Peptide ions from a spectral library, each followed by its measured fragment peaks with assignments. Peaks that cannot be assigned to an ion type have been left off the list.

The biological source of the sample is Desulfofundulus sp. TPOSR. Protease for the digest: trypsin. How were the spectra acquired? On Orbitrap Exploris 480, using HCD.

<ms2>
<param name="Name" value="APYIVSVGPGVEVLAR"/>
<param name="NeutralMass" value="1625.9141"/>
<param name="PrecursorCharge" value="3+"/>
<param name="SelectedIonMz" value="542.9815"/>
<productMz>587.354 743.443 458.310 420.751 359.241 175.120 613.336 155.083 374.208 686.423 840.506 473.277 246.158 261.125 787.438 332.162 445.249 631.348 897.519 127.087 102.055 569.347 136.077 141.103 169.098 342.214 212.104 229.120 725.438 449.262 201.124 233.128 712.400 720.917</productMz>
<rel>1.00 0.64 0.47 0.35 0.27 0.21 0.20 0.19 0.17 0.16 0.15 0.15 0.14 0.13 0.12 0.12 0.11 0.11 0.10 0.09 0.09 0.09 0.09 0.08 0.08 0.07 0.07 0.07 0.06 0.06 0.05 0.05 0.05 0.04</rel>
<assignment>"y5" "y7" "y4" "y8(2+)" "y3" "y1" "b6-H2O" "GP internal" "PYI internal" "y6" "y8" "PYIV internal" "y2" "PY internal" "b8" "b3" "b4" "b6" "y9" "GP-CO internal" "immonium E" "y5-H2O" "immonium Y" "a2" "b2" "y3-NH3" "GPG internal" "VE internal" "y7-H2O" "y9(2+)" "VE-CO internal" "PY-CO internal" "b7-H2O" "y14-H2O(2+)"</assignment>
</ms2>
Posterior probability: 99%

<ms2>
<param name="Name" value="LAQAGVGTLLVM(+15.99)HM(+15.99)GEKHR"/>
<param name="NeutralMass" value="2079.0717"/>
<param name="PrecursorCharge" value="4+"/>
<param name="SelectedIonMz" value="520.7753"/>
<productMz>635.315 578.773 770.893 129.103 157.134 691.859 529.239 626.339 185.129 175.120 101.071 762.386 761.889 200.103 884.454 1057.467 848.942 312.180 440.274 110.072 313.188 1156.542 441.250 680.377 172.109 698.380 820.427 424.216 875.454 157.098</productMz>
<rel>1.00 0.90 0.64 0.43 0.40 0.38 0.38 0.37 0.28 0.28 0.27 0.26 0.23 0.22 0.20 0.19 0.18 0.15 0.14 0.14 0.13 0.10 0.09 0.09 0.09 0.08 0.08 0.08 0.07 0.06</rel>
<assignment>"y10(2+)" "y9(2+)" "y13(2+)" "GV-CO internal" "a2" "y11(2+)" "y8(2+)" "y5" "b2" "y1" "immonium Q" "y13-NH3(2+)" "y13-H2O(2+)" "AQ internal" "y16(2+)" "y8" "y15(2+)" "y2" "y3" "immonium H" "b3" "y9" "b5" "b8-H2O" "AQ-CO internal" "b8" "y14(2+)" "b5-NH3" "y16-H2O(2+)" "GV internal"</assignment>
</ms2>
Posterior probability: 98%

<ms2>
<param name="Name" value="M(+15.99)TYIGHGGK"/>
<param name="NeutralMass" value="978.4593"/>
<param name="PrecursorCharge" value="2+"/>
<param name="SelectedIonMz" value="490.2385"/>
<productMz>731.386 455.239 568.322 407.716 249.092 261.157 221.096 110.072 136.076 832.436 481.234 398.216 458.237 412.157 129.103 147.114 204.136 185.093 195.089 394.147 252.111 231.081 366.200</productMz>
<rel>1.00 0.92 0.81 0.44 0.44 0.36 0.33 0.33 0.30 0.30 0.29 0.24 0.20 0.19 0.19 0.10 0.09 0.08 0.08 0.08 0.06 0.06 0.06</rel>
<assignment>"y7" "y5" "y6" "y8-H2O(2+)" "b2" "y3" "a2" "immonium H" "immonium Y" "y8" "parent-H2O(2+)" "y4" "parent-CH4SO(2+)" "b3" "y1-H2O" "y1" "y2" "b2-CH4SO" "GH internal" "b3-H2O" "GHG internal" "b2-H2O" "y7(2+)"</assignment>
</ms2>
Posterior probability: 99%

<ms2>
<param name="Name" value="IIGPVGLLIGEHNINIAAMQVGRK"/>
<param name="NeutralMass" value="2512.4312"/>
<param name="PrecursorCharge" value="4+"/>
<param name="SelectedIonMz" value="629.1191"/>
<productMz>199.181 819.434 1017.574 933.018 129.103 875.976 932.519 155.082 860.480 789.442 227.176 763.099 127.087 284.198 1087.605 718.404 537.342 587.363 678.721 989.570 657.865 254.151 726.402 1067.107 973.556 104.053 509.347 459.309 311.171 544.302 1314.734 650.424 171.114 622.015 360.238 989.065</productMz>
<rel>1.00 0.42 0.41 0.40 0.39 0.37 0.32 0.32 0.30 0.29 0.28 0.22 0.19 0.18 0.17 0.17 0.15 0.15 0.14 0.13 0.13 0.12 0.11 0.11 0.10 0.09 0.09 0.08 0.08 0.08 0.08 0.08 0.07 0.07 0.06 0.06</rel>
<assignment>"a2" "y15(2+)" "y19(2+)" "y17(2+)+i" "y1-H2O" "y16(2+)" "y17(2+)" "GP internal" "y8" "y7" "b2" "y22(3+)" "GP-CO internal" "b3" "y10" "y6" "b6" "y5" "y19(3+)" "y18(2+)+i" "y12(2+)" "GPV internal" "y13(2+)" "y20(2+)" "y9" "immonium M" "a6" "y4" "GPVG internal" "y10(2+)" "y12" "b7" "IG internal" "y17(3+)" "y3" "y18(2+)"</assignment>
</ms2>
Posterior probability: 99%